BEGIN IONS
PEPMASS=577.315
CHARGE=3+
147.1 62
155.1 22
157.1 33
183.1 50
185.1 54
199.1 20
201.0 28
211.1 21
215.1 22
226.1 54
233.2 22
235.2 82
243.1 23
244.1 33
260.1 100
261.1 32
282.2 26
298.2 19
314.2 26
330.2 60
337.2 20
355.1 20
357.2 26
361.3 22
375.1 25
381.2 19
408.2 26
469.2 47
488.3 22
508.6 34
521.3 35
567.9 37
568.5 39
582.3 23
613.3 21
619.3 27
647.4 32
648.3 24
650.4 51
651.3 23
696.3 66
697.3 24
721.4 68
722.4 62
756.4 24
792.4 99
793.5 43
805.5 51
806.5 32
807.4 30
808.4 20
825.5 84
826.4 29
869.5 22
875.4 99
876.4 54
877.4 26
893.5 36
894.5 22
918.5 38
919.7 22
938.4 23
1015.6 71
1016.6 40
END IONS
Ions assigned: y1 at 155.1, y2 at 226.1, y3 at 355.1, y4 at 469.2, y4(2+) at 235.2, y5 at 582.3, y6 at 696.3, y7 at 825.5, y8 at 938.4, b3 at 337.2, b4 at 408.2, b5 at 521.3, b6 at 650.4, b7 at 721.4, b7(2+) at 361.3, b8 at 792.4, b6 iso1 at 651.3, b8 iso1 at 793.5, y7 iso1 at 826.4
Assignment: K[Label:13C(6)15N(2)]AEALEAAIENLNEAK[Label:13C(6)15N(2)]
Confidence: secure, 99%
Lower-ranked matches: n/a
Modified residues: a heavy SILAC label on K1 and a heavy SILAC label on K16; Formula: C61[13C]12H124N16[15N]4O27; Calculated monoisotopic mass: 1728.9229 Da; Share of listed intensity explained: 34%; Backbone bonds with an ion: 13 of 15; Protein match: Anaphase-promoting complex subunit 5 (ANAPC5, Q9UJX4); Residues: 683-698; Taxon: Homo sapiens; Measured neutral mass: 1728.923 Da

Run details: Organism(s): Homo sapiens. Measured on Orbitrap Fusion. Fragment m/z values are accurate only to about 0.5.